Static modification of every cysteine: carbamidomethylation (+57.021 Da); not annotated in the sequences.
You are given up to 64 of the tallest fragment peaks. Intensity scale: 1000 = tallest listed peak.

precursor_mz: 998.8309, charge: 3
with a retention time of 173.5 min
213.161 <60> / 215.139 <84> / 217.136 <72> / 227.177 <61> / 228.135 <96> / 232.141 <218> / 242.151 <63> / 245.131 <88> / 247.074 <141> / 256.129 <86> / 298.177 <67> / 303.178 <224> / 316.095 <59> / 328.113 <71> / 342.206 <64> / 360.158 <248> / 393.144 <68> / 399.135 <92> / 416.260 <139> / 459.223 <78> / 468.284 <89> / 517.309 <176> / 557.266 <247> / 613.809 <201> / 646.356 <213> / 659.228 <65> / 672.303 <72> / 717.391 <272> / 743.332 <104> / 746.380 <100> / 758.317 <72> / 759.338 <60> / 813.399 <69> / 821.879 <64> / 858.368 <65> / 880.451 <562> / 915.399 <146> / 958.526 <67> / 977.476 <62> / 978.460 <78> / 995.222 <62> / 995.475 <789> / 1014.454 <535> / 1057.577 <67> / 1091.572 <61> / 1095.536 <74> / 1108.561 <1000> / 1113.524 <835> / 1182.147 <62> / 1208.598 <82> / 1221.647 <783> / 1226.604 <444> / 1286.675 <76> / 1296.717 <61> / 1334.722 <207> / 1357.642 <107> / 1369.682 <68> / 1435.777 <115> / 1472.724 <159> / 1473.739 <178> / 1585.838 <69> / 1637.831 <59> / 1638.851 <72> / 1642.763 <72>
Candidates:
#1 APSLVCDN[+0.9840]GVVLMDSTLIIDYAETLAGR (0.98)
Precursor mass error: -0.6 ppm | Matched intensity: 79% | Cleavages seen: 21 of 27 | Source protein: Glutathione s-transferase protein (gstN, Q1LK62) | Position in protein: 49-76 | Neutral mass: 2993.471 Da | Order not shown by the fragments: A1-S3, L4-V5, C6-D7, D14-S15, G27-R28
Peak assignments: 232.14 is y2 | 303.18 is y3 | 416.26 is y4 | 517.31 is y5 | 646.36 is y6 | 717.39 is y7 | 880.45 is y8 | 995.48 is y9 | 1108.56 is y10 | 1221.65 is y11 | 1334.72 is y12 | 1435.78 is y13 | 1637.83 is y15 | 256.13 is b3 | 468.28 is b5 | 743.33 is b7 | 858.37 is b8 | 915.40 is b9 | 1014.45 is b10 | 1113.52 is b11 | 1226.60 is b12 | 1357.64 is b13 | 977.48 is y9-H2O | 978.46 is y9-NH3 | 1208.60 is b12-H2O | 1642.76 is b16-H2O | 228.14 is a3 | 213.16 is internal-LV | 215.14 is internal-TL | 217.14 is internal-LM-CO | 227.18 is internal-LI | 242.15 is internal-LAG | 245.13 is internal-LM | 247.07 is internal-MD | 298.18 is internal-PSL | 360.16 is internal-LMD | 459.22 is internal-VLMD | 672.30 is internal-PSLVCD

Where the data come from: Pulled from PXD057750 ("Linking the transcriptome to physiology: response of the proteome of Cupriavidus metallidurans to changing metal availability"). Source organism: Cupriavidus metallidurans CH34. Experimental condition: medium: Tris-buffered mineral salt medium with sodium gluconate. Digestion enzyme: trypsin. Spectra were recorded on Orbitrap Exploris 480 using HCD fragmentation.